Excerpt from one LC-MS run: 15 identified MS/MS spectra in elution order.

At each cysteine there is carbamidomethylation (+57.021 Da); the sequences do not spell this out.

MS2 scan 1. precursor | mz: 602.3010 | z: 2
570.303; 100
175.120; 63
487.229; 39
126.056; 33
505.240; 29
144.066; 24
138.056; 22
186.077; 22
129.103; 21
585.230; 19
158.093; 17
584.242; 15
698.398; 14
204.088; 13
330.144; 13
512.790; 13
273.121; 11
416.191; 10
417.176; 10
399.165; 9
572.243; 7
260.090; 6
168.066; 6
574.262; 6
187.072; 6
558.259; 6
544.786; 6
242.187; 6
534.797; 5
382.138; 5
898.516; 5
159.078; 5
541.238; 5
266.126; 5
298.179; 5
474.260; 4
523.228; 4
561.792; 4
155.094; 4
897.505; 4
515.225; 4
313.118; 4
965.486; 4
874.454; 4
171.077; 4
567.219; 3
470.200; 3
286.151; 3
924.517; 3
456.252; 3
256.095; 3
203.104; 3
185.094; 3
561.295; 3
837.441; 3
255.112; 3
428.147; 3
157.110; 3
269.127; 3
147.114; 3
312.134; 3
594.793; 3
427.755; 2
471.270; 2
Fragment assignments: 175.12: y1; 698.40: y6; 427.76: y7(2+); 471.27: y8(2+); 544.79: y9(2+); 157.11: y1-H2O; 158.09: y1-NH3; 286.15: y2-NH3; 512.79: y9-CH4SO(2+); 965.49: b9-CH4SO; 570.30: precursor-CH4SO(2+)
First choice: DM[Oxidation]SRPQAVQR
Reliability: 0.99
Alternative assignments: -
Modifications: oxidation on M2; Taxon: Bombyx mori

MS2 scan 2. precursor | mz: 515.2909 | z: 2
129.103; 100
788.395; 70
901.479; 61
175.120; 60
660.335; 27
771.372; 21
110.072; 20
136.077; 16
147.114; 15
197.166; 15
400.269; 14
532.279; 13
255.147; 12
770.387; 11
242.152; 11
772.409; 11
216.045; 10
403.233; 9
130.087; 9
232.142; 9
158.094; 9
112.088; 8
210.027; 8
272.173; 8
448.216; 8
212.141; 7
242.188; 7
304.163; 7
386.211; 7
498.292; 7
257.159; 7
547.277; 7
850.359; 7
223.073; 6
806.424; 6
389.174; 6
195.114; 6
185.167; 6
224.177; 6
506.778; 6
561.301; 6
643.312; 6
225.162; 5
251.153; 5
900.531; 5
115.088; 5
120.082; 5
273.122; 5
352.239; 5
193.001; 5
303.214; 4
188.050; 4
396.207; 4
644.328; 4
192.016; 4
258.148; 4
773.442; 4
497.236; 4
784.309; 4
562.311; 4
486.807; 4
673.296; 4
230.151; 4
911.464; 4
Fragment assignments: 175.12: y1; 304.16: y2; 403.23: y3; 532.28: y4; 660.34: y5; 788.40: y6; 901.48: y7; 242.19: b2; 158.09: y1-NH3; 643.31: y5-NH3; 770.39: y6-H2O; 771.37: y6-NH3; 224.18: b2-H2O; 225.16: b2-NH3; 352.24: b3-H2O; 506.78: precursor-NH3(2+); 242.15: int. LQ; 112.09: immonium R-NH3
First choice: KLQQEVER
Reliability: 0.99
Alternative assignments: -
Modifications: none

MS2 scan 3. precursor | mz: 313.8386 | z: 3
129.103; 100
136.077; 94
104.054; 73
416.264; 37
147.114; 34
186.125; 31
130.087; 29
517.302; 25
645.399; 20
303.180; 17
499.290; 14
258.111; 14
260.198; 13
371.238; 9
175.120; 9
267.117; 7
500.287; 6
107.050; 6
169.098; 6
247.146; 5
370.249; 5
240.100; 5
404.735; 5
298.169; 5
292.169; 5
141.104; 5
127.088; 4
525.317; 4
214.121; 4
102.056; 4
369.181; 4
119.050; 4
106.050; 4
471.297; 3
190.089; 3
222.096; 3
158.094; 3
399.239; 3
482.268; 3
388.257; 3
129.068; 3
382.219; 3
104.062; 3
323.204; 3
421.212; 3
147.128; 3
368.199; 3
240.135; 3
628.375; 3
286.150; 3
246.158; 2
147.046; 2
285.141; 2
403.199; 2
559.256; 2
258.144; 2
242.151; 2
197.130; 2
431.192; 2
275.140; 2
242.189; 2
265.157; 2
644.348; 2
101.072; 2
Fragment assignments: 147.11: y1; 260.20: y2; 388.26: y3; 517.30: y4; 645.40: y5; 323.20: y5(2+); 404.74: y6(2+); 129.10: y1-H2O; 130.09: y1-NH3; 242.19: y2-H2O; 370.25: y3-H2O; 499.29: y4-H2O; 628.38: y5-NH3; 267.12: a2; 240.10: int. EQ-H2O; 242.15: int. QI; 258.11: int. EQ; 292.17: int. YK; 403.20: int. YKE-H2O; 421.21: int. YKE; 101.07: immonium Q; 102.06: immonium E; 104.05: immonium M; 136.08: immonium Y
First choice: MYKEQIK
Reliability: 0.99
Alternative assignments: -
Modifications: none

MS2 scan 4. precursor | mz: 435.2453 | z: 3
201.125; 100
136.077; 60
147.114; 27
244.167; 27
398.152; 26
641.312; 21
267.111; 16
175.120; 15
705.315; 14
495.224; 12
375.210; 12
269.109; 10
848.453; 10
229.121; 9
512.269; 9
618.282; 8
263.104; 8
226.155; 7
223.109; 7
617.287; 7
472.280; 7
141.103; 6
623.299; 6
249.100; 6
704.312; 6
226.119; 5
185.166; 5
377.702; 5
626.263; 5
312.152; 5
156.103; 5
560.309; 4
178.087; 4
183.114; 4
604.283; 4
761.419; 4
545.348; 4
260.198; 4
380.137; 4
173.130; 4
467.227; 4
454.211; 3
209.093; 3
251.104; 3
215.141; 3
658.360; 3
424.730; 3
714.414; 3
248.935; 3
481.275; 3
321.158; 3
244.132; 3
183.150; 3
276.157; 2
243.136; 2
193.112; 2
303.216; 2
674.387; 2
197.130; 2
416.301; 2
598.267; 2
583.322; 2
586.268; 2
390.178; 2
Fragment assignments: 175.12: y1; 303.22: y2; 416.30: y3; 545.35: y4; 674.39: y5; 761.42: y6; 848.45: y7; 424.73: y7(2+); 481.28: y8(2+); 244.13: b2; 226.12: b2-H2O
First choice: DKVLSSEELKR
Reliability: 0.90
Alternative assignments: -
Modifications: none; Taxon: Bombyx mori

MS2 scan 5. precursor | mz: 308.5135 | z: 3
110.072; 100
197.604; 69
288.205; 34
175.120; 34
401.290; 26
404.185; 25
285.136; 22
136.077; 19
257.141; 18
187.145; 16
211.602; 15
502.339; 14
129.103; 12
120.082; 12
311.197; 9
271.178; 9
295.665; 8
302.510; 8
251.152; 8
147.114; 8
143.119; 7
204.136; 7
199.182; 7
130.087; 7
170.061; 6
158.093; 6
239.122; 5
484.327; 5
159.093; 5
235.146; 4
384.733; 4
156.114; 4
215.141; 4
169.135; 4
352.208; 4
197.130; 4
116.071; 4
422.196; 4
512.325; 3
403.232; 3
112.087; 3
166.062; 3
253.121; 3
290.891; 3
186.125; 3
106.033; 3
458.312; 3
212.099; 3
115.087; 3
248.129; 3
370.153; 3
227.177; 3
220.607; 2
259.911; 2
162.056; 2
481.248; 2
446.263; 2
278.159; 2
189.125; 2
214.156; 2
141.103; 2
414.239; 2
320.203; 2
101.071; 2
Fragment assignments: 175.12: y1; 288.21: y2; 401.29: y3; 502.34: y4; 320.20: y5(2+); 285.14: b2; 422.20: b3; 211.60: b3(2+); 158.09: y1-NH3; 271.18: y2-NH3; 484.33: y4-H2O; 311.20: y5-H2O(2+); 384.73: y6-H2O(2+); 404.19: b3-H2O; 253.12: b4-H2O(2+); 257.14: a2; 302.51: precursor-H2O(3+); 187.15: int. TL-CO; 197.13: int. TL-H2O; 199.18: int. LI-CO; 215.14: int. TL; 227.18: int. LI; 110.07: immonium H; 112.09: immonium R-NH3; 120.08: immonium F
First choice: HFHTLIR
Reliability: 0.99
Alternative assignments: -
Modifications: none

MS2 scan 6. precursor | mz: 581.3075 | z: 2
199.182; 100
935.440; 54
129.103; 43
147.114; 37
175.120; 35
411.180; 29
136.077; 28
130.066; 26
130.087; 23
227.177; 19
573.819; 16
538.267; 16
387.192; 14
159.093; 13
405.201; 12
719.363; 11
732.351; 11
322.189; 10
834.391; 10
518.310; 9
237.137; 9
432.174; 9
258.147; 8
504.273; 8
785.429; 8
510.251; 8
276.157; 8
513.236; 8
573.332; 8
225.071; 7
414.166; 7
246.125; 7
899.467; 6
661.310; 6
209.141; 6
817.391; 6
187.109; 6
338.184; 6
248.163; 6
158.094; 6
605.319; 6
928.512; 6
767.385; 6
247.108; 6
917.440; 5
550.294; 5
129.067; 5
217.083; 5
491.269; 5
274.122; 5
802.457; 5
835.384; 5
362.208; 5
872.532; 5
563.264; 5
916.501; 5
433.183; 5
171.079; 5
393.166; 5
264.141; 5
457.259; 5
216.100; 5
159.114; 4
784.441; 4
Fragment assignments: 147.11: y1; 276.16: y2; 405.20: y3; 504.27: y4; 605.32: y5; 719.36: y6; 834.39: y7; 935.44: y8; 227.18: b2; 129.10: y1-H2O; 130.09: y1-NH3; 258.15: y2-H2O; 387.19: y3-H2O; 199.18: a2; 432.17: int. TDNT
First choice: LITDNTVEEK
Reliability: 0.99
Alternative assignments: -
Modifications: none; Taxon: Bombyx mori

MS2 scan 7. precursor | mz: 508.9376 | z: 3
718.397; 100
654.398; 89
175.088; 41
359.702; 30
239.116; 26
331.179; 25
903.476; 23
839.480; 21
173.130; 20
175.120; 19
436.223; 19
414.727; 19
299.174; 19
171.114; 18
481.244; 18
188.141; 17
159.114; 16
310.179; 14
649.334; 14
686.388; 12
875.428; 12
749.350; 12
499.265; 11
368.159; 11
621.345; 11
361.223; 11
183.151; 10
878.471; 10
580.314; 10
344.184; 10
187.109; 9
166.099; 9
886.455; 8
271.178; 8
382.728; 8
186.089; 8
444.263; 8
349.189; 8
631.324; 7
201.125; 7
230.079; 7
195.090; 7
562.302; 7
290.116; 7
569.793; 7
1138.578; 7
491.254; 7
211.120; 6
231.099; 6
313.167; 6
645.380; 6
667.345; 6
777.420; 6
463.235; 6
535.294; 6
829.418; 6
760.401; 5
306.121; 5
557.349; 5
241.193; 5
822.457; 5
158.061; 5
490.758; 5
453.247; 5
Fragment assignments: 310.18: y2; 490.76: y8(2+); 1138.58: y10; 569.79: y10(2+); 187.11: b2; 159.11: a2
First choice: VSSLSANDKEAIYK
Reliability: 0.90
Alternative assignments: -
Modifications: none; Taxon: Bombyx mori

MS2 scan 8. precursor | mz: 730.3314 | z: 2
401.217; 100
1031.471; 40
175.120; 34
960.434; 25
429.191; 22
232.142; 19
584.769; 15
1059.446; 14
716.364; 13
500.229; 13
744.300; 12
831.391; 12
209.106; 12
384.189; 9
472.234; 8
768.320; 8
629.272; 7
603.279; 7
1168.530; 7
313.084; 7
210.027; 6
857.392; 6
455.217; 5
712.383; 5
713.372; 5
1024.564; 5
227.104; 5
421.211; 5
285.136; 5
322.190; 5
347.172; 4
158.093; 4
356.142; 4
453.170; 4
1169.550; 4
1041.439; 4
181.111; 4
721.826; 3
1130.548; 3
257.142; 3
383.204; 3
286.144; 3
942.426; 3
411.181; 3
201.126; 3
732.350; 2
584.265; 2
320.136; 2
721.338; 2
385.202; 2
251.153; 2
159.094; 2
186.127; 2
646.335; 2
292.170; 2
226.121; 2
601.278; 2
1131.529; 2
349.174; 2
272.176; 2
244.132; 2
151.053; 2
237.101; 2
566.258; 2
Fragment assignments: 175.12: y1; 401.22: y3; 603.28: y5; 716.36: y6; 831.39: y7; 960.43: y8; 1031.47: y9; 1168.53: y10; 584.77: y10(2+); 429.19: b4; 500.23: b5; 629.27: b6; 744.30: b7; 857.39: b8; 1059.45: b10; 158.09: y1-NH3; 383.20: y3-H2O; 384.19: y3-NH3; 942.43: y8-H2O; 411.18: b4-H2O; 1041.44: b10-H2O; 472.23: a5; 601.28: a6; 181.11: int. HA-CO; 201.13: int. IS; 209.11: int. HA; 227.10: int. PE; 257.14: int. FH-CO; 285.14: int. FH
First choice: SGFHAEDISDPER
Reliability: 0.99
Alternative assignments: -
Modifications: none

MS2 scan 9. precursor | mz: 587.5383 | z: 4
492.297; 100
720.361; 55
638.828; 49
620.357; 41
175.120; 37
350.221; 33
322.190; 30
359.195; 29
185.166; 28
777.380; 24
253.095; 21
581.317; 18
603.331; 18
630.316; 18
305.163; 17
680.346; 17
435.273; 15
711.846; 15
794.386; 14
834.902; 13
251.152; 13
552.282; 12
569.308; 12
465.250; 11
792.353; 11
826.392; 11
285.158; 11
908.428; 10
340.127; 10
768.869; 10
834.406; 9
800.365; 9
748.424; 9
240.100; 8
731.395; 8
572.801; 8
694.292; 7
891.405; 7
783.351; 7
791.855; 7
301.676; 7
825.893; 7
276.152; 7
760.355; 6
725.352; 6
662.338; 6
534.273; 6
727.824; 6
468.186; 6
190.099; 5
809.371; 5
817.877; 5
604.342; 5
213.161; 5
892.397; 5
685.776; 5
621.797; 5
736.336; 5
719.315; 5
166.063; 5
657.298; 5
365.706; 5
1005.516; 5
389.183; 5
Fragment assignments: 175.12: y1; 322.19: y2; 435.27: y3; 492.30: y4; 620.36: y5; 748.42: y6; 1005.52: y8; 581.32: y9(2+); 638.83: y10(2+); 720.36: y11(2+); 777.38: y12(2+); 834.41: y13(2+); 213.16: b2; 350.22: b3; 465.25: b4; 552.28: b5; 680.35: b6; 794.39: b7; 908.43: b8; 736.34: b12(2+); 800.37: b13(2+); 305.16: y2-NH3; 603.33: y5-NH3; 731.40: y6-NH3; 572.80: y9-NH3(2+); 630.32: y10-NH3(2+); 711.85: y11-NH3(2+); 768.87: y12-NH3(2+); 825.89: y13-NH3(2+); 534.27: b5-H2O; 662.34: b6-H2O; 389.18: b7-NH3(2+); 891.41: b8-NH3; 727.82: b12-NH3(2+); 791.86: b13-NH3(2+); 185.17: a2; 251.15: int. IH; 253.10: int. HD; 340.13: int. HDS; 468.19: int. HDSQ; 792.35: b13-NH3(2+) 13C; 826.39: y13-NH3(2+) 13C; 834.90: y13(2+) 13C
First choice: VIHDSQNNYDREQQQGLFR
Reliability: 0.99
Alternative assignments: -
Modifications: none; Taxon: Bombyx mori

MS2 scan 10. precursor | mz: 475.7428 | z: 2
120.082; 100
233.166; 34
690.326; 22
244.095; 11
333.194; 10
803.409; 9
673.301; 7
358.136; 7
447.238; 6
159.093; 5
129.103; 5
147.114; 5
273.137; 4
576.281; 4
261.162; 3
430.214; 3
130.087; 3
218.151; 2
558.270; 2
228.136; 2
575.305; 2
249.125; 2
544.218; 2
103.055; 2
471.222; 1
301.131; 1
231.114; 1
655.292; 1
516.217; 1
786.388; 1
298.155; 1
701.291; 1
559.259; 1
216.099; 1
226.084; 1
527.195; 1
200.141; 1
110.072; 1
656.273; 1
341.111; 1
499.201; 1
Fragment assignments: 147.11: y1; 333.19: y2; 447.24: y3; 576.28: y4; 690.33: y5; 803.41: y6; 261.16: b2; 129.10: y1-H2O; 130.09: y1-NH3; 430.21: y3-NH3; 558.27: y4-H2O; 559.26: y4-NH3; 673.30: y5-NH3; 786.39: y6-NH3; 233.17: a2; 200.14: int. LN-CO; 216.10: int. NE-CO; 226.08: int. NE-H2O; 228.14: int. LN; 244.10: int. NE; 273.14: int. NW-CO; 301.13: int. NW; 358.14: int. NEN; 471.22: int. LNEN; 544.22: int. NENW; 120.08: immonium F; 159.09: immonium W
First choice: FLNENWK
Reliability: 0.99
Alternative assignments: -
Modifications: none

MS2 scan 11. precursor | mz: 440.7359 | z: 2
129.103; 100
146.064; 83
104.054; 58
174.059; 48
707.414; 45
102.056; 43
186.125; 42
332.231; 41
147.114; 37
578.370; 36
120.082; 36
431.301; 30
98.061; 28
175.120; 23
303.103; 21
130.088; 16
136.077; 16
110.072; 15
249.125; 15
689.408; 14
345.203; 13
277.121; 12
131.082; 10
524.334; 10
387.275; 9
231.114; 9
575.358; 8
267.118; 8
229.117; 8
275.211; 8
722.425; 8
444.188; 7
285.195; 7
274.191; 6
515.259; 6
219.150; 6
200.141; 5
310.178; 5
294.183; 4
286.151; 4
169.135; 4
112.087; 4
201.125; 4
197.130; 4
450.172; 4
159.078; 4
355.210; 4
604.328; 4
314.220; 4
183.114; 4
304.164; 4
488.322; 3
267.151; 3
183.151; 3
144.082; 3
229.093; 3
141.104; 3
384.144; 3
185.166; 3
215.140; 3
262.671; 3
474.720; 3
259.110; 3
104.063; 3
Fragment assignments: 147.11: y1; 275.21: y2; 332.23: y3; 431.30: y4; 578.37: y5; 707.41: y6; 174.06: b1; 303.10: b2; 450.17: b3; 129.10: y1-H2O; 130.09: y1-NH3; 314.22: y3-H2O; 689.41: y6-H2O; 345.20: y6-H2O(2+); 146.06: a1; 186.13: int. GK; 249.13: int. EF-CO; 259.11: int. EF-H2O; 277.12: int. EF; 285.20: int. VGK; 102.06: immonium E; 104.05: immonium M; 120.08: immonium F
First choice: [Acetyl]-MEFVGKK
Reliability: 0.99
Alternative assignments: -
Modifications: acetylation on the N-terminus; Taxon: Bombyx mori

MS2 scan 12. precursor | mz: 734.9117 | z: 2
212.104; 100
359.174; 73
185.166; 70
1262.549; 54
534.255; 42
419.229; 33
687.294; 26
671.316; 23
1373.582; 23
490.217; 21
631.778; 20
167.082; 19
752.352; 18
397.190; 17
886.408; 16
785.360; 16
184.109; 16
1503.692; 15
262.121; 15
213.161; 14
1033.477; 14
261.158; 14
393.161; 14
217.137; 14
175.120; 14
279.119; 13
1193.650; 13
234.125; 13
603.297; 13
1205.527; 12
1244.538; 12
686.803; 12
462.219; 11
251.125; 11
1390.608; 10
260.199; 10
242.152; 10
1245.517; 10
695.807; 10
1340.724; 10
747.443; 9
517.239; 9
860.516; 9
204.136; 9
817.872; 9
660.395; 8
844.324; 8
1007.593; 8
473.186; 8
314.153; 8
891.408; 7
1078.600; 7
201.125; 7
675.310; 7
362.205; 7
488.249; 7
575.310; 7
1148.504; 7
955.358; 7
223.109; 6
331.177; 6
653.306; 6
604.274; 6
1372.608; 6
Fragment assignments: 260.20: y2; 860.52: y8; 1007.59: y9; 1193.65: y11; 1340.72: y12
First choice: KFDAFLASESLIK
Reliability: 0.90
Alternative assignments: -
Modifications: none; Taxon: Bombyx mori

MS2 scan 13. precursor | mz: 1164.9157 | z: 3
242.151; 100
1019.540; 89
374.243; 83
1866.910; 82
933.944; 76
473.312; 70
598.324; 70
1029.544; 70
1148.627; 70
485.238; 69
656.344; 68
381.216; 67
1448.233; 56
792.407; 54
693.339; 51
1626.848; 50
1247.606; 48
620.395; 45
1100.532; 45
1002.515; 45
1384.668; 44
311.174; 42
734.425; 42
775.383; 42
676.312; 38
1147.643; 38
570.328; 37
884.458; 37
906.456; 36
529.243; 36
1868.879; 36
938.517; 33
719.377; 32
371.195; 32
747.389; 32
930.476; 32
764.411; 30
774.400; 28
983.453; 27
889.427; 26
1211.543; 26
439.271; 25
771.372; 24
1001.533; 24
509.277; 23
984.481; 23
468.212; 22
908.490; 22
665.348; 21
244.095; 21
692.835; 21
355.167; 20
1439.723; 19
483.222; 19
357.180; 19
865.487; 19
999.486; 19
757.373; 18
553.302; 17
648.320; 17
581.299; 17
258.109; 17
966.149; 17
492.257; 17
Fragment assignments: 381.22: y3; 509.28: y4; 656.34: y5; 771.37: y6; 884.46: y7; 999.49: y8; 1100.53: y9; 1247.61: y10; 1384.67: y11; 692.84: y11(2+); 933.94: y15(2+); 242.15: b2; 371.20: b3; 485.24: b4; 598.32: b5; 908.49: b8; 1626.85: b14; 468.21: b4-NH3; 581.30: b5-NH3; 570.33: a5; 311.17: int. PNV; 355.17: int. PEQ; 357.18: int. ENL; 439.27: int. PNVK; 483.22: int. PEQQ
First choice: LQENLPNVKQSFEVPEQQHFTDLDFQFSK
Reliability: 0.99
Alternative assignments: -
Modifications: none; Taxon: Bombyx mori

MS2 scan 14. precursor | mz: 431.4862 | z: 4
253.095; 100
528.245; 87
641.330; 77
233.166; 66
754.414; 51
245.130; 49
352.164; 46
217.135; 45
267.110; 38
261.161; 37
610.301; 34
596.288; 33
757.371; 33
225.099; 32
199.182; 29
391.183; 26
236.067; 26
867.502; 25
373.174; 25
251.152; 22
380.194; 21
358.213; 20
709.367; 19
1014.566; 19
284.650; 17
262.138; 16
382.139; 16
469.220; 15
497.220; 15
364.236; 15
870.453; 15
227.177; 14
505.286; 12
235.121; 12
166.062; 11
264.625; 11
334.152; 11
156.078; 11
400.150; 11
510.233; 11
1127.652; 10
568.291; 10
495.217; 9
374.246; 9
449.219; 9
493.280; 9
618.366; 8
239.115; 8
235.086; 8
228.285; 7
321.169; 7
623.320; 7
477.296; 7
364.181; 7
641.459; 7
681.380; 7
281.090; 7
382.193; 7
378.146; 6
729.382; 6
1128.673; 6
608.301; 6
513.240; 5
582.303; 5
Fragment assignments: 262.14: y2; 391.18: y3; 528.25: y4; 264.63: y4(2+); 641.33: y5; 321.17: y5(2+); 754.41: y6; 867.50: y7; 1014.57: y8; 1127.65: y9; 352.16: b3; 449.22: b4; 596.29: b5; 709.37: b6; 373.17: y3-H2O; 510.23: y4-H2O; 623.32: y5-H2O; 334.15: b3-H2O; 568.29: a5; 681.38: a6; 358.21: int. PFL; 364.24: int. ILH; 374.25: int. LFL; 380.19: int. LHE; 382.14: int. HED; 382.19: int. HPF; 493.28: int. ILHE; 497.22: int. DHPF; 505.29: int. PFLF; 618.37: int. PFLFL
First choice: VDHPFLFLILHEDK
Reliability: 0.99
Alternative assignments: -
Modifications: none; Taxon: Bombyx mori

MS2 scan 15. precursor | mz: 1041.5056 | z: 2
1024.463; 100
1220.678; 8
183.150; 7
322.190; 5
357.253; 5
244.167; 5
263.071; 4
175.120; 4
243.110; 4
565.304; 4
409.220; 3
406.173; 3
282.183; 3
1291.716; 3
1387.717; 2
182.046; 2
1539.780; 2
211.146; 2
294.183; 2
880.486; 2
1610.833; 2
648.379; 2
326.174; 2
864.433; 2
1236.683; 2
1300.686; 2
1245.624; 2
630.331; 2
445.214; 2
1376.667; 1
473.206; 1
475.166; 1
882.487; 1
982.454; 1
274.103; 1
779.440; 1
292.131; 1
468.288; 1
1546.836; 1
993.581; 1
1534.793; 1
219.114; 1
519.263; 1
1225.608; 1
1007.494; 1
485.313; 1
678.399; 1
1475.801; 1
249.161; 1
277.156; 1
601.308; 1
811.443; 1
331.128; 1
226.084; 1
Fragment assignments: 244.17: y2; 357.25: y3; 485.31: y4; 648.38: y5; 811.44: y6; 1245.62: y10; 1376.67: y11; 468.29: y4-NH3
First choice: VGISDAYMTDAFYYQIPK
Reliability: 0.90
Alternative assignments: -
Modifications: none
Further peaks fit a co-eluting peptide: DM[Oxidation]PIATM[Oxidation]APGALSFYQPLK (2+), giving 263.07: b2; 882.49: y7; 1220.68: y11; 1291.72: y12; 1610.83: y15

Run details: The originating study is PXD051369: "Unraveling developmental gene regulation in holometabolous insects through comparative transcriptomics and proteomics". The specimen is from Bombyx mori. Recorded for this sample: material: whole animal; time: egg, freshly laid (white); stage: egg. Protease for the digest: trypsin. MS instrument: Orbitrap Exploris 480 | fragmentation: HCD.